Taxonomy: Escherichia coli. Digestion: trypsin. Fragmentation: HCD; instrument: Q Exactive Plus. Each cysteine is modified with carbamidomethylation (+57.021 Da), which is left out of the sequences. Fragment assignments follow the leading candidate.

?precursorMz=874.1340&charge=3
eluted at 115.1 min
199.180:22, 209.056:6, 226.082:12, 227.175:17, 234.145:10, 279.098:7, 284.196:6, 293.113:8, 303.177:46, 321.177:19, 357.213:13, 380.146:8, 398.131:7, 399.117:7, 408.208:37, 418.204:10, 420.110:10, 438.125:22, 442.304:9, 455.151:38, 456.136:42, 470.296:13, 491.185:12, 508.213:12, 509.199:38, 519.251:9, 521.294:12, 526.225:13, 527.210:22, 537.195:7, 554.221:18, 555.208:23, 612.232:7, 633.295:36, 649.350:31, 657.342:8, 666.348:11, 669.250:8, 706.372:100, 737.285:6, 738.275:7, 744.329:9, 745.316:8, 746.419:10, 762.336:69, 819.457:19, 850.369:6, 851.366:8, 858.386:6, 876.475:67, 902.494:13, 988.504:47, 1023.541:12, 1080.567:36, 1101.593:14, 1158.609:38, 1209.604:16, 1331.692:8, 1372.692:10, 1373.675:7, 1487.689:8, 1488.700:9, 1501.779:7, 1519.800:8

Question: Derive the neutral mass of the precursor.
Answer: 2619.380 Da, obtained as 3 × (m/z − 1.00728).

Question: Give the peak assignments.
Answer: 303.177 y2 +QR; 418.204 y3 +D; 519.251 y4 +T; 633.295 y5 +N; 762.336 y6 +E; 988.504 y8 +LI; 1101.593 y9 +L; 1158.609 y10 +G; 227.175 b2 +IL; 470.296 b5 +SGV; 902.494 b9; 1519.800 b16; 744.329 y6-H2O; 745.316 y6-NH3; 858.386 y7-NH3; 1331.692 b14-H2O; 1501.779 b16-H2O; 199.180 a2; 442.304 a5; 284.196 int(IGL); 357.213 int(LSGV)

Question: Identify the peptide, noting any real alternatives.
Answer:
* ILSGVFEGVTTGTSIGLLIENTDQR (99%)

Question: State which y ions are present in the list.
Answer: y2, y3, y4, y5, y6, y8, y9 and y10.

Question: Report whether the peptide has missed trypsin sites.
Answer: No, none.